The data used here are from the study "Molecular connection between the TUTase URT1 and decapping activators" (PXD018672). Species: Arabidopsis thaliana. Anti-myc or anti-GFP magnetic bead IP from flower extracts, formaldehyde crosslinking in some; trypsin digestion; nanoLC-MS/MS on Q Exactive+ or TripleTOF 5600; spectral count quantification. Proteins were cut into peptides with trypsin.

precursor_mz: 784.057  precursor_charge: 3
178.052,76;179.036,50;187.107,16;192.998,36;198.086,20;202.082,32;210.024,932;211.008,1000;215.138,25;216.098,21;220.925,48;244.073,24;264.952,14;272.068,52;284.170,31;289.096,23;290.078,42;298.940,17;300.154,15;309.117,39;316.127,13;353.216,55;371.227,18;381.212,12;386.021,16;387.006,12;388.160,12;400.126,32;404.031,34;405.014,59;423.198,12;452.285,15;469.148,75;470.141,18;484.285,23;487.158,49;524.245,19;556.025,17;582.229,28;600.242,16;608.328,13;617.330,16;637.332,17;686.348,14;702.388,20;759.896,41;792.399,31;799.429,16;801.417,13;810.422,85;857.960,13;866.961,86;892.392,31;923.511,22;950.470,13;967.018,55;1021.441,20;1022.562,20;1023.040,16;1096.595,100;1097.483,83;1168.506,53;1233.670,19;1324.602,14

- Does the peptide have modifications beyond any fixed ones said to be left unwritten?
  Yes. Modification entry: carbamidomethylation on C2 and deamidation on N8.

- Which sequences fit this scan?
  EC[+57.0215]QSLLTN[+0.9840]GIHPTVISDSLHK [0.98]

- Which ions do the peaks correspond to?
  284.170 y(2)
484.285 y(4)
686.348 y(6)
799.429 y(7)
1096.595 y(10)
617.330 y(11) 2+
702.388 y(13) 2+
759.896 y(14) 2+
810.422 y(15) 2+
866.961 y(16) 2+
923.511 y(17) 2+
967.018 y(18) 2+
290.078 b(2)
608.328 y(11)-H2O 2+
801.417 y(15)-H2O 2+
857.960 y(16)-H2O 2+
272.068 b(2)-H2O
400.126 b(3)-H2O
487.158 b(4)-H2O
600.242 b(5)-H2O

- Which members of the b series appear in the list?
  b2.

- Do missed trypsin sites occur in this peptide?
  No.

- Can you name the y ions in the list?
  y2, y4, y6, y7, y10, y11, y13, y14, y15, y16, y17 and y18.

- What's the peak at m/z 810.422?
  That peak, m/z 810.422, is y(15) 2+: the last 15 residues (TNGIHPTVISDSLHK), charge 2+.